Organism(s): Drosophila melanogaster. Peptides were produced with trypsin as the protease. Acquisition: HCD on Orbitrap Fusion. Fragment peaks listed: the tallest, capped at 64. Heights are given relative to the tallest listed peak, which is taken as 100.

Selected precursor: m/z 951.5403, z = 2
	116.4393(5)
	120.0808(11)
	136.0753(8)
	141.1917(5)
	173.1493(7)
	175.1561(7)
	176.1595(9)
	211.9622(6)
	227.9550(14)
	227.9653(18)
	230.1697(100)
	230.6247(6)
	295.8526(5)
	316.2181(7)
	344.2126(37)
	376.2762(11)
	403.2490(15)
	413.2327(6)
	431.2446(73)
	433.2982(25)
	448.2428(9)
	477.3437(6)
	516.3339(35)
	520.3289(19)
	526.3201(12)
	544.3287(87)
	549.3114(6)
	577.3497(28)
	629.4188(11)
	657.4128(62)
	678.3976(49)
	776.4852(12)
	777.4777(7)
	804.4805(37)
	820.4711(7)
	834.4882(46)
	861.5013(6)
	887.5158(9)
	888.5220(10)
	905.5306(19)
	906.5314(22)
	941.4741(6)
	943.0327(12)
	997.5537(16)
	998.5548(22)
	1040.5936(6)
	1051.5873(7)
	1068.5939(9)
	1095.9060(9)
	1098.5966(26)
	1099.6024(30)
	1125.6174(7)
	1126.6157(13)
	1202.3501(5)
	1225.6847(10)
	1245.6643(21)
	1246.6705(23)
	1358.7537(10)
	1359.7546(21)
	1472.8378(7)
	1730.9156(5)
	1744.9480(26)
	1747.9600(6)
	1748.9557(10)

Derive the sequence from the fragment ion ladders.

The precursor, m/z 951.5403 with charge state 2+, has neutral mass 1901.066 Da.

y series (read from the C-terminus; start 19.018, water plus a proton):
y1 376.2762: +357.2584 = K(+229.16)
y2 433.2982: +57.0220 = G
y3 520.3289: +87.0307 = S
y4 577.3497: +57.0208 = G
y5 678.3976: +101.0479 = T
y? 834.4882: +156.0906 = possibly R, or G + V (order not shown)
y? 997.5537: +163.0655 = Y
y? 1098.5966: +101.0429 = T
y? 1245.6643: +147.0677 = F
y? 1358.7537: +113.0894 = L/I
Final y -> MH+: 543.32 = possibly Q + W, after taking off the terminal +229.16 (order not shown)

For the b series, read from the N-terminus and start from a proton (1.007):
b1 344.2126: +343.2053 = N with the terminal +229.16
b2 431.2446: +87.0320 = S
b3 544.3287: +113.0841 = L/I
b4 657.4128: +113.0841 = L/I
b5 804.4805: +147.0677 = F
b6 905.5306: +101.0501 = T
b7 1068.5939: +163.0633 = Y
b8 1125.6174: +57.0235 = G

From b 1125.6174, y 678.3976 and the neutral mass: 99.07 = V

The assignment is (tmt)-NSLLFTYGVTGSGK(tmt), and calculation gives its mass as 1901.066 Da. The steps do not tell L from I, so the letters chosen there are not shown by the ladders.

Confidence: near certain
Fragment assignments: 120.0808 Imm-F | 136.0753 Imm-Y | 230.1697 tag ion | 316.2181 a1+ | 344.2126 b1+ | 376.2762 y1+ | 403.2490 a2+ | 413.2327 b2-H2O+ | 431.2446 b2+ | 433.2982 y2+ | 516.3339 a3+ | 520.3289 y3+ | 526.3201 b3-H2O+ | 544.3287 b3+ | 577.3497 y4+ | 629.4188 a4+ | 657.4128 b4+ | 678.3976 y5+ | 776.4852 a5+ | 804.4805 b5+ | 834.4882 y7+ | 887.5158 b6-H2O+ | 888.5220 b6-H2O+ M+1 | 905.5306 b6+ | 943.0327 prec-NH3++ | 997.5537 y8+ | 1040.5936 a7+ | 1068.5939 b7+ | 1098.5966 y9+ | 1099.6024 y9+ M+1 | 1125.6174 b8+ | 1245.6643 y10+ | 1246.6705 y10+ M+1 | 1358.7537 y11+